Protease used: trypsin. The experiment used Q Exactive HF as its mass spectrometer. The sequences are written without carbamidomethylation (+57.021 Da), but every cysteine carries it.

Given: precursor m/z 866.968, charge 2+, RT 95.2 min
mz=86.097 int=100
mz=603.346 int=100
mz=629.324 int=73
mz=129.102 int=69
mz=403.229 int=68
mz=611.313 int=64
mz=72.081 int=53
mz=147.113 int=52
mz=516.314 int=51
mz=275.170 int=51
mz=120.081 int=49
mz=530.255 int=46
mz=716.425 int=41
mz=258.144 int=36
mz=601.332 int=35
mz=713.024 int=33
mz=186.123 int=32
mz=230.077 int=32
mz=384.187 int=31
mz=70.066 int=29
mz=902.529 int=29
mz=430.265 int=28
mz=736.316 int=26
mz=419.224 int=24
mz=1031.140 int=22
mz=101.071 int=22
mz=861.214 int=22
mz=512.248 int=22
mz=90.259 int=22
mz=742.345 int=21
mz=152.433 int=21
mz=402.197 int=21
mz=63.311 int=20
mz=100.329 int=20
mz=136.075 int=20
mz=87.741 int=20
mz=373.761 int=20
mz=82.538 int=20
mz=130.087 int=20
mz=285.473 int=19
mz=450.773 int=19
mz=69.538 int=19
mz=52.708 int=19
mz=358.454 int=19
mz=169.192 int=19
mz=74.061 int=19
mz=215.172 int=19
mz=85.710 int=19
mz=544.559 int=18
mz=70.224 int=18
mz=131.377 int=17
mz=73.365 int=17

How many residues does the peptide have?
Length: 17 residues.

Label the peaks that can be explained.
147.113: y1 | 275.170: y2 | 403.229: y3 | 516.314: y4 | 603.346: y5 | 716.425: y6 | 902.529: y8 | 258.144: b3 | 402.197: b5 | 530.255: b6 | 629.324: b7 | 129.102: y1-H2O | 130.087: y1-NH3 | 384.187: b5-H2O | 512.248: b6-H2O | 611.313: b7-H2O | 601.332: a7 | 72.081: imm. V | 86.097: imm. L/I | 101.071: imm. Q

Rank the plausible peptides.
LGSGSQVMASVLSLQQK
Probability: 99%

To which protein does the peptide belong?
Ca3427-like PBP 2 domain-containing protein (CNAG_04749, J9W0B9), residues 111 to 127.

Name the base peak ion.
For m/z 86.097, the assignment is imm. L/I: the immonium ion of leucine or isoleucine.